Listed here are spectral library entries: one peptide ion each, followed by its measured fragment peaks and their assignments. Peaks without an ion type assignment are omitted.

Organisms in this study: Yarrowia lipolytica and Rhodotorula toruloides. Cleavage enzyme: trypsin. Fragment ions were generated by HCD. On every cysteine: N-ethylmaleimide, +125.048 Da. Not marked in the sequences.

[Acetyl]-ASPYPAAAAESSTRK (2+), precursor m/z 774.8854
(136.075,50) [Y immonium]
(280.128,156) [b3-H2O]
(298.140,113) [b3]
(429.212,58) [internal-PYPA]
(433.204,72) [a4]
(461.201,65) [b4]
(535.785,60) [y11-H2O^2]
(544.787,665) [y11^2]
(578.326,60) [y5]
(674.844,382) [y13^2]
(707.369,80) [y6]
(718.360,139) [y14^2]
(765.881,165) [prec-H2O^2]
(778.398,104) [y7]
(849.442,146) [y8]
(920.476,114) [y9]
(991.517,121) [y10]
(1088.565,1000) [y11]
(1251.628,76) [y12]
Certainty: 99%

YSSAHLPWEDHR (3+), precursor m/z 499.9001
(110.070,149) [H immonium]
(136.074,893) [Y immonium]
(159.091,53) [W immonium]
(175.118,134) [y1]
(209.102,31) [internal-AH]
(223.106,205) [a2]
(223.154,27) [internal-HL-CO]
(233.092,26) [b2-H2O]
(251.101,78) [b2]
(251.149,67) [internal-HL]
(273.618,34) [b5^2]
(278.123,32) [internal-SAH-H2O]
(296.134,144) [internal-SAH]
(312.177,494) [y2]
(320.121,45) [b3-H2O]
(322.185,33) [internal-AHL]
(330.161,25) [b6^2]
(383.167,149) [internal-SSAH]
(409.217,83) [internal-SAHL]
(416.533,41) [y10^3]
(420.192,195) [y6^2]
(427.204,69) [y3]
(476.737,27) [y7^2]
(494.225,35) [prec-NH3^3]
(518.234,36) [a5]
(528.210,66) [b5-H2O]
(545.263,79) [y8^2]
(546.231,92) [b5]
(556.249,159) [y4]
(580.778,39) [y9^2]
(615.294,26) [y10-H2O^2]
(624.299,209) [y10^2]
(641.305,27) [b6-H2O]
(658.810,52) [y11-H2O^2]
(659.310,74) [b6]
(667.814,457) [y11^2]
(742.321,102) [y5]
(821.367,43) [y6-H2O]
(839.378,1000) [y6]
(952.460,160) [y7]
Certainty: 99%

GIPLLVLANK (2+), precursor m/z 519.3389
(129.101,17) [y1-H2O]
(143.117,131) [a2]
(147.112,12) [y1]
(171.112,31) [b2]
(183.149,100) [internal-IP-CO]
(199.180,31) [internal-LL-CO]
(211.143,119) [internal-IP]
(227.175,29) [internal-LL]
(261.155,15) [y2]
(268.166,10) [b3]
(324.228,35) [internal-IPL]
(332.193,24) [y3]
(423.297,21) [internal-PLLV]
(434.286,1000) [y8^2]
(445.277,46) [y4]
(536.381,17) [internal-PLLVL]
(544.346,89) [y5]
(607.414,11) [internal-PLLVLA]
(657.429,224) [y6]
(770.512,72) [y7]
(867.565,206) [y8]
Certainty: 99%

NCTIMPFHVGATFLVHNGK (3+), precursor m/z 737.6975
(110.070,151) [H immonium]
(120.080,87) [F immonium]
(129.102,30) [y1-H2O]
(187.144,39) [internal-TI-CO]
(215.139,42) [internal-TI]
(237.132,54) [internal-HV]
(315.111,502) [a2]
(318.176,109) [y3]
(326.076,68) [b2-NH3]
(343.106,440) [b2]
(382.186,88) [internal-PFH]
(426.143,240) [b3-H2O]
(444.155,117) [b3]
(455.234,164) [y4]
(481.251,59) [internal-PFHV]
(539.226,160) [b4-H2O]
(554.299,92) [y5]
(557.242,54) [b4]
(640.346,82) [y12^2]
(640.850,96) [y12^2+i]
(667.386,54) [y6]
(732.027,153) [prec-NH3^3]
(762.407,587) [y14^2]
(762.909,1000) [y14^2+i]
(818.922,41) [y15-H2O^2]
(827.928,447) [y15^2]
(884.468,232) [y16^2]
(915.502,65) [y8]
(925.979,40) [y17-H2O^2]
(934.989,307) [y17^2]
(1043.560,309) [y10]
(1142.626,112) [y11]
(1143.626,130) [y11+i]
Certainty: 99%